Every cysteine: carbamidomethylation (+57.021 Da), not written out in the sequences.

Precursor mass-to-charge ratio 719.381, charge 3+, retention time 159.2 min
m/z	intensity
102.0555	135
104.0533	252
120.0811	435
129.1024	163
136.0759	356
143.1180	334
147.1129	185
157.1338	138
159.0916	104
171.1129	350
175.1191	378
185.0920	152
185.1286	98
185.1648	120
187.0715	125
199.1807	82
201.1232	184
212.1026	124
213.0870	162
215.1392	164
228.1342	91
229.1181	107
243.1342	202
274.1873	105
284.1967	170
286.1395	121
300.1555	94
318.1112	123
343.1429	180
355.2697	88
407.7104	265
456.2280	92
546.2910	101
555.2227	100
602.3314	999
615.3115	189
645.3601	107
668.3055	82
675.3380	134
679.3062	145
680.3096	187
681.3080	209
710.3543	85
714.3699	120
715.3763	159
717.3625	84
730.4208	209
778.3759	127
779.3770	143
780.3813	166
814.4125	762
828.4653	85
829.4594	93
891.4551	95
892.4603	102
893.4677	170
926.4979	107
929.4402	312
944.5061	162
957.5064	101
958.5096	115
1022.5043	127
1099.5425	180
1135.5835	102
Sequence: IGLVN(+0.98)FLEGIGIDPDPNMIK (probable, 95%)
Mods: deamidation on N5; Matched intensity: 61%; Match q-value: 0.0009
Peaks accounted for:
E immonium 102.0555
M immonium 104.0533
F immonium 120.0811
y1-H2O 129.1024
a2 143.1180
y1 147.1129
b2 171.1129
internal-DP-CO 185.0920
internal-EG 187.0715
internal-ID-CO 201.1232
internal-PN 212.1026
internal-DP 213.0870
internal-LE-CO 215.1392
internal-GIG 228.1342
internal-ID 229.1181
internal-LE 243.1342
b3 284.1967
internal-GID 286.1395
internal-LEG 300.1555
internal-PNM 343.1429
y7^2 407.7104
internal-PNMI 456.2280
internal-PDPNM 555.2227
y5 602.3314
b6 645.3601
internal-PDPNMI 668.3055
y6 717.3625
y7 814.4125
b9-H2O 926.4979
y8 929.4402
b9 944.5061
y10 1099.5425

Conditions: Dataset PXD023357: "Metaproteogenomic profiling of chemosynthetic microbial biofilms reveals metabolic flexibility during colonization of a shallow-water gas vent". Proteins were subjected to digestion with trypsin.